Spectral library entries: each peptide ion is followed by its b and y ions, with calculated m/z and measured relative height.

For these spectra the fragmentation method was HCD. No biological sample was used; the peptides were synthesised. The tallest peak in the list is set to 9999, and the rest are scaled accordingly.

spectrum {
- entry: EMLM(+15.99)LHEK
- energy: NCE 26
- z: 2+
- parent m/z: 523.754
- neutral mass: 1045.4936
    147.113 = 2536 (y1)
    261.090 = 4030 (b2)
    276.155 = 4477 (y2)
    337.171 = 1045 (y5²⁺)
    374.174 = 746 (b3)
    393.713 = 6718 (y6²⁺)
    413.214 = 4924 (y3)
    459.233 = 3730 (y7²⁺)
    521.210 = 597 (b4)
    526.298 = 7314 (y4)
    634.294 = 149 (b5)
    673.334 = 7016 (y5)
    771.353 = 895 (b6)
    786.418 = 9999 (y6)
    900.395 = 1045 (b7)
    917.458 = 597 (y7)
}

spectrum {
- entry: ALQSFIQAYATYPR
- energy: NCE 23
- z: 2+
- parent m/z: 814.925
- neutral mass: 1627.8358
    175.119 = 400 (y1)
    185.128 = 1100 (b2)
    272.172 = 9999 (y2)
    313.187 = 2199 (b3)
    400.219 = 1300 (b4)
    435.235 = 3501 (y3)
    536.283 = 2400 (y4)
    547.287 = 3100 (b5)
    607.320 = 4299 (y5)
    660.372 = 3000 (b6)
    722.865 = 4599 (y12²⁺)
    770.383 = 4899 (y6)
    788.430 = 1200 (b7)
    841.420 = 5600 (y7)
    859.467 = 2199 (b8)
    969.479 = 9198 (y8)
    1022.531 = 1999 (b9)
    1082.563 = 8700 (y9)
    1093.568 = 1200 (b10)
    1194.615 = 1200 (b11)
    1229.631 = 2600 (y10)
    1316.663 = 5400 (y11)
    1357.679 = 1000 (b12)
    1444.722 = 500 (y12)
}

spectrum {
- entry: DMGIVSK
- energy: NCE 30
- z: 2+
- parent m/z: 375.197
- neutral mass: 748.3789
    147.113 = 4599 (y1)
    234.145 = 7402 (y2)
    247.075 = 1300 (b2)
    304.096 = 1200 (b3)
    333.213 = 3899 (y3)
    446.297 = 600 (y4)
    503.319 = 9999 (y5)
    634.359 = 1200 (y6)
}

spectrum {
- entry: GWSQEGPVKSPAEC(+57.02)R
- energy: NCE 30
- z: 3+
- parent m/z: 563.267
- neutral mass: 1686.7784
    175.119 = 100 (y1)
    244.108 = 2300 (b2)
    316.645 = 500 (y5²⁺)
    335.150 = 700 (y2)
    360.161 = 100 (y6²⁺)
    424.208 = 300 (y7²⁺)
    464.192 = 100 (y3)
    522.269 = 600 (y9²⁺)
    535.229 = 300 (y4)
    550.779 = 1899 (y10²⁺)
    615.301 = 1200 (y11²⁺)
    632.282 = 1800 (y5)
    679.330 = 900 (y12²⁺)
    719.314 = 1899 (y6)
    722.846 = 9999 (y13²⁺)
    847.409 = 700 (y7)
    1043.530 = 300 (y9)
    1100.552 = 300 (y10)
    1229.594 = 200 (y11)
}

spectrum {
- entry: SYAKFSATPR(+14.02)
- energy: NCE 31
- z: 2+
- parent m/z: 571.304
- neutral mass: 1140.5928
    189.135 = 500 (y1)
    251.103 = 2500 (b2)
    286.187 = 400 (y2)
    322.140 = 900 (b3)
    387.235 = 500 (y3)
    410.737 = 2400 (y7²⁺)
    446.256 = 1899 (y8²⁺)
    450.235 = 400 (b4)
    458.272 = 900 (y4)
    527.788 = 500 (y9²⁺)
    545.304 = 5097 (y5)
    597.303 = 1100 (b5)
    684.335 = 100 (b6)
    692.373 = 9999 (y6)
    820.468 = 2199 (y7)
    891.505 = 2300 (y8)
}

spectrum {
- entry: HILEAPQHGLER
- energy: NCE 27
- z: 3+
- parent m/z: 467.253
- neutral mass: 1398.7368
    175.119 = 900 (y1)
    251.150 = 5400 (b2)
    304.162 = 300 (y2)
    306.167 = 3100 (y5²⁺)
    331.187 = 300 (b6²⁺)
    364.234 = 500 (b3)
    370.196 = 200 (y6²⁺)
    417.246 = 600 (y3)
    418.722 = 5200 (y7²⁺)
    454.241 = 5698 (y8²⁺)
    463.746 = 1200 (b8²⁺)
    474.267 = 5898 (y4)
    492.257 = 500 (b9²⁺)
    493.277 = 1400 (b4)
    518.762 = 1100 (y9²⁺)
    548.799 = 200 (b10²⁺)
    564.314 = 4699 (b5)
    575.304 = 9999 (y10²⁺)
    611.326 = 5000 (y5)
    613.320 = 600 (b11²⁺)
    631.846 = 3000 (y11²⁺)
    661.367 = 300 (b6)
    739.385 = 700 (y6)
    789.425 = 1600 (b7)
    836.437 = 1999 (y7)
    907.474 = 700 (y8)
    1036.517 = 400 (y9)
}

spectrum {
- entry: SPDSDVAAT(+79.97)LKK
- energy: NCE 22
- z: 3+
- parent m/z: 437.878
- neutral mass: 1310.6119
    147.113 = 2222 (y1)
    185.092 = 4722 (b2)
    275.208 = 833 (y2)
    300.119 = 1388 (b3)
    320.675 = 833 (y5²⁺)
    356.194 = 1666 (y6²⁺)
    388.292 = 1388 (y3)
    405.728 = 1666 (y7²⁺)
    463.241 = 833 (y8²⁺)
    502.178 = 7498 (b5)
    506.757 = 2500 (y9²⁺)
    564.271 = 9999 (y10²⁺)
    569.306 = 1388 (y4)
    601.246 = 7498 (b6)
    612.797 = 6664 (y11²⁺)
    640.343 = 4722 (y5)
    672.284 = 2776 (b7)
    711.380 = 4444 (y6)
}

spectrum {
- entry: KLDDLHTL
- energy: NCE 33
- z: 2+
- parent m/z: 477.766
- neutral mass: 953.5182
    132.102 = 1708 (y1)
    233.150 = 9999 (y2)
    242.186 = 1708 (b2)
    357.213 = 1464 (b3)
    361.695 = 8296 (b6²⁺)
    370.208 = 5854 (y3)
    412.219 = 6831 (b7²⁺)
    472.240 = 4392 (b4)
    483.293 = 2196 (y4)
    585.324 = 7319 (b5)
    598.320 = 976 (y5)
    713.346 = 8540 (y6)
    722.383 = 7807 (b6)
    823.431 = 976 (b7)
    826.430 = 6587 (y7)
}

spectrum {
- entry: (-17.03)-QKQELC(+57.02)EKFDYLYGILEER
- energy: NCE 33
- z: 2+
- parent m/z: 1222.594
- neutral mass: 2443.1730
    175.119 = 6899 (y1)
    240.134 = 4199 (b2)
    304.162 = 8598 (y2)
    368.193 = 3401 (b3)
    433.204 = 3601 (y3)
    497.235 = 7201 (b4)
    546.288 = 6801 (y4)
    610.320 = 5400 (b5)
    659.372 = 1500 (y5)
    716.394 = 9101 (y6)
    770.350 = 2500 (b6)
    773.401 = 400 (y12²⁺)
    837.922 = 300 (y13²⁺)
    879.457 = 8500 (y7)
    899.393 = 2700 (b7)
    917.938 = 600 (y14²⁺)
    974.480 = 1200 (y15²⁺)
    992.541 = 4899 (y8)
    1027.488 = 3200 (b8)
    1039.001 = 700 (y16²⁺)
    1103.030 = 600 (y17²⁺)
    1155.604 = 9999 (y9)
    1174.556 = 1700 (b9)
    1270.631 = 6699 (y10)
    1289.583 = 3000 (b10)
    1417.700 = 9301 (y11)
    1452.646 = 1000 (b11)
    1545.795 = 5000 (y12)
    1565.730 = 1200 (b12)
    1674.837 = 2700 (y13)
    1728.794 = 700 (b13)
    1785.815 = 300 (b14)
    1834.868 = 3601 (y14)
    1898.899 = 300 (b15)
    1947.952 = 800 (y15)
}

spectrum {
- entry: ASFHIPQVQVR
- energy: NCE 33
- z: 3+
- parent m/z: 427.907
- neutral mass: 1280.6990
    159.076 = 1300 (b2)
    175.119 = 2600 (y1)
    274.187 = 1999 (y2)
    327.174 = 200 (b6²⁺)
    363.716 = 900 (y6²⁺)
    391.203 = 200 (b7²⁺)
    402.246 = 6801 (y3)
    443.204 = 3401 (b4)
    488.788 = 300 (y8²⁺)
    501.314 = 6298 (y4)
    556.288 = 3999 (b5)
    605.838 = 100 (y10²⁺)
    629.373 = 1500 (y5)
    653.341 = 400 (b6)
    726.426 = 9999 (y6)
    781.399 = 600 (b7)
    839.510 = 1500 (y7)
    976.569 = 200 (y8)
}

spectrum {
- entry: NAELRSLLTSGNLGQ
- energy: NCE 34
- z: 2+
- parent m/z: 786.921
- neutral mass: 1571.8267
    147.076 = 8398 (y1)
    186.087 = 3601 (b2)
    204.098 = 8900 (y2)
    315.130 = 2700 (b3)
    317.182 = 2900 (y3)
    392.719 = 400 (b7²⁺)
    428.214 = 800 (b4)
    431.225 = 300 (y4)
    449.261 = 500 (b8²⁺)
    488.246 = 300 (y5)
    499.785 = 900 (b9²⁺)
    575.278 = 500 (y6)
    584.315 = 2400 (b5)
    628.833 = 600 (b12²⁺)
    671.347 = 1500 (b6)
    676.326 = 700 (y7)
    685.375 = 1899 (b13²⁺)
    713.886 = 200 (b14²⁺)
    784.431 = 5200 (b7)
    789.410 = 200 (y8)
    897.515 = 9901 (b8)
    998.563 = 4899 (b9)
    1085.595 = 1999 (b10)
    1142.616 = 3701 (b11)
    1145.627 = 900 (y11)
    1256.659 = 9999 (b12)
    1258.711 = 1100 (y12)
    1369.743 = 2300 (b13)
    1387.754 = 600 (y13)
    1426.765 = 3300 (b14)
}

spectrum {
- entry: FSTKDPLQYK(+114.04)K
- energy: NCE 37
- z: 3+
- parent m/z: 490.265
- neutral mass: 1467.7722
    147.113 = 3200 (y1)
    235.108 = 2800 (b2)
    290.142 = 800 (b5²⁺)
    338.669 = 1500 (b6²⁺)
    389.251 = 9901 (y2)
    445.758 = 800 (y6²⁺)
    464.250 = 1100 (b4)
    503.272 = 600 (y7²⁺)
    552.314 = 9301 (y3)
    567.319 = 1100 (y8²⁺)
    579.277 = 7201 (b5)
    661.359 = 1100 (y10²⁺)
    661.841 = 400 (b10²⁺)
    676.330 = 3000 (b6)
    680.373 = 3999 (y4)
    789.414 = 1600 (b7)
    793.457 = 1700 (y5)
    890.509 = 9999 (y6)
    1005.536 = 2199 (y7)
    1133.631 = 500 (y8)
}

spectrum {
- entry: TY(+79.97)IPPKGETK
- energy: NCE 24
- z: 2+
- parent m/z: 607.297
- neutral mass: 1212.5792
    147.113 = 300 (y1)
    248.160 = 1000 (y2)
    345.085 = 4399 (b2)
    378.716 = 100 (y7²⁺)
    434.225 = 400 (y4)
    458.169 = 7299 (b3)
    555.221 = 100 (b4)
    659.372 = 1100 (y6)
    756.425 = 9999 (y7)
    869.509 = 1700 (y8)
    966.433 = 1100 (b8)
}